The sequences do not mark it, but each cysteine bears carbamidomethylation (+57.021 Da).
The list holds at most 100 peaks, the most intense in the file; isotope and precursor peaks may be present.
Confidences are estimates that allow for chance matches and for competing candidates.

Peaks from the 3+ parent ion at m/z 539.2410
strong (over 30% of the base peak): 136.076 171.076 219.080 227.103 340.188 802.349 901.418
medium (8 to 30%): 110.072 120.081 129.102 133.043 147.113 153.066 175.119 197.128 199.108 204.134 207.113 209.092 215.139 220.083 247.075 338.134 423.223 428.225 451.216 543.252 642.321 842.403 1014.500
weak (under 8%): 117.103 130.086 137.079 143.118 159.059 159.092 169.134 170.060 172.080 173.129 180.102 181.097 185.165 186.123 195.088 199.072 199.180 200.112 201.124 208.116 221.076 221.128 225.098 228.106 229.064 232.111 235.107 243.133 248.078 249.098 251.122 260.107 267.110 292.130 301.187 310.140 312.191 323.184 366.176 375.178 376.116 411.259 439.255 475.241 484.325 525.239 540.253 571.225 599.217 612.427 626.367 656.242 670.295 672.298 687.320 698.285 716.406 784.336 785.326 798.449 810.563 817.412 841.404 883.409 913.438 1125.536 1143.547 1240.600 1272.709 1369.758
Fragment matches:
imm(H): 110.072
y1-H2O: 129.102
y1-NH3: 130.086
imm(C(cam)): 133.043
y1: 147.113
y2-H2O: 186.123
y2: 204.134
a2: 219.080
a2 isotope: 220.083
b2-H2O: 229.064
b2: 247.075
b2 isotope: 248.078
y3-H2O: 323.184
int PEI: 340.188
b3: 376.116
y4: 428.225
int PEIV: 439.255
y8++: 451.216
y5-H2O: 525.239
y5: 543.252
y6: 642.321
y7-H2O: 784.336
y7-NH3: 785.326
y7: 802.349
y8-H2O: 883.409
y8: 901.418
y9: 1014.500
y10-H2O: 1125.536
y10: 1143.547
y11: 1240.600
First choice: DMEPEIVCVDSHGK
ID confidence: 0.99
Monoisotopic mass: 1614.7018 Da
Matched intensity: 43%
Bond coverage: 11 of 13
Measured neutral mass: 1614.701 Da
Order not shown by the fragments: D1-M2, S11-H12

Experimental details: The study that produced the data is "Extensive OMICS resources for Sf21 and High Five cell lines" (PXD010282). The study's record names Spodoptera frugiperda and Trichoplusia ni. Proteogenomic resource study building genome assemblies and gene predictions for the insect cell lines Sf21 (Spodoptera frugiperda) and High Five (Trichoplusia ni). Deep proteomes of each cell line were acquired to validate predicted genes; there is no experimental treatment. Recorded for this sample: strain: Sf21; material: cells; extract: tryptic peptides, high pH reversed-phase prefractionated; method: MaxQuant Andromeda peak list, HCD FTMS. Proteolytic enzyme: trypsin. The software merged each recognised isotope cluster into one peak at charge 1.